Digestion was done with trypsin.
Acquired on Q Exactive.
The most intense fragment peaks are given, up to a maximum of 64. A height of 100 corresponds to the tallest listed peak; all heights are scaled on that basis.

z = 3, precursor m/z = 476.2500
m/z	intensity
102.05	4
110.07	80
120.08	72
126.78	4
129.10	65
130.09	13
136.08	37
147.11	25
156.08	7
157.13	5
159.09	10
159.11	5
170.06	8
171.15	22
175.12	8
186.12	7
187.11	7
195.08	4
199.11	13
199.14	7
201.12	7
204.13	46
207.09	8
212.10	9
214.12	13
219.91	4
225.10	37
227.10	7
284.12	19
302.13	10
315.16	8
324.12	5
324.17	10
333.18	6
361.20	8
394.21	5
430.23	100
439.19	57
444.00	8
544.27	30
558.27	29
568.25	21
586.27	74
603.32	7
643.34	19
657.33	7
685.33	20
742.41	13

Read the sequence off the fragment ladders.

Neutral mass 1425.728 Da (precursor m/z 476.2500, 3+).

y ions, from the C-terminus, starting at water plus a proton (19.018):
y1 147.11: +128.09 = K
y2 204.13: +57.02 = G
y3 333.18: +129.05 = E
y4 430.23: +97.05 = P
y5 544.27: +114.04 = N
y6 643.34: +99.07 = V
y7 742.41: +99.07 = V
Subtracting the last y ion from MH+: 684.33 = a gap (residues unknown)

The b series is read from the N-terminus and starts from a proton (1.007):
b2 225.10: +224.09 = possibly H + S
b3 324.17: +99.07 = V
b4 439.19: +115.02 = D
b5 586.27: +147.08 = F
b6 685.33: +99.06 = V

Putting the steps together: <224.09>VDFVVVNPEGK. This is not a full sequence.

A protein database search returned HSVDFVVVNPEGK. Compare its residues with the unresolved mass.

The gap of 224.09 is HS, calculated 224.091.
Its calculated mass is 1425.725 Da, and the precursor gives 1425.728.

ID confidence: very high, 99%
Interpreted peaks:
102.05	imm(E)
110.07	imm(H)
120.08	imm(F)
129.10	y1-18
130.09	y1-17
147.11	y1
171.15	internal VV-28
186.12	y2-18
187.11	y2-17
199.11	internal PE-28
199.14	internal VV
204.13	y2
207.09	b2-18
212.10	internal NP
214.12	internal VN
225.10	b2
227.10	internal PE
284.12	internal PEG
302.13	internal SVD
315.16	y3-18
324.17	b3
333.18	y3
430.23	y4
439.19	b4
544.27	y5
558.27	a5
568.25	b5-18
586.27	b5
643.34	y6
685.33	b6
742.41	y7